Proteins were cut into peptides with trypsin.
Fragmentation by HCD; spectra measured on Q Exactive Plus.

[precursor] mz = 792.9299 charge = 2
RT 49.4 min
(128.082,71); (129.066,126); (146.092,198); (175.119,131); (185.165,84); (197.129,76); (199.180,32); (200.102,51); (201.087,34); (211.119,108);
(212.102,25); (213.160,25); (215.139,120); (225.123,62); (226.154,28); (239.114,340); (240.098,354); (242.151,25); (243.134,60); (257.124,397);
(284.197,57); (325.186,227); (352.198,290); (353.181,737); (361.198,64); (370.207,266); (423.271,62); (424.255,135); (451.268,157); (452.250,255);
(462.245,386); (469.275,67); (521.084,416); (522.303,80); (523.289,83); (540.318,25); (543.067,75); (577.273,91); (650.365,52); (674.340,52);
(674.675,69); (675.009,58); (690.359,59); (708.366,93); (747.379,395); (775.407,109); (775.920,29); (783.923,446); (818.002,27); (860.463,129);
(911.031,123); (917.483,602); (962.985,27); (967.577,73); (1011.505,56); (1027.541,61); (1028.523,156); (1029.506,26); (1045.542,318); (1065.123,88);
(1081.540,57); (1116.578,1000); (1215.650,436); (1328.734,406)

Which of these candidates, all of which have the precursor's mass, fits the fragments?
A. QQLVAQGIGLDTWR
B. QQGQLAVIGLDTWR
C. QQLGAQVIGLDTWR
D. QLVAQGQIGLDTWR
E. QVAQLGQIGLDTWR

Option A: QQLVAQGIGLDTWR.

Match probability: 99%
Fragment assignments: y1 (175.119), y2 (361.198), y3 (462.245), y4 (577.273), y5 (690.359), y6 (747.379), y7 (860.463), y8 (917.483), y9 (1045.542), y10 (1116.578), y11 (1215.650), y12 (1328.734), b2 (257.124), b3 (370.207), b4 (469.275), b5 (540.318), y9-H2O (1027.541), y9-NH3 (1028.523), b2-H2O (239.114), b2-NH3 (240.098), b3-H2O (352.198), b3-NH3 (353.181), b4-H2O (451.268), b4-NH3 (452.250), b5-H2O (522.303), b5-NH3 (523.289), b6-H2O (650.365), b7-NH3 (708.366), precursor-H2O(2+) (783.923), internal LV-CO (185.165), internal AQ (200.102), internal LV (213.160), internal QL (242.151), internal LVA (284.197)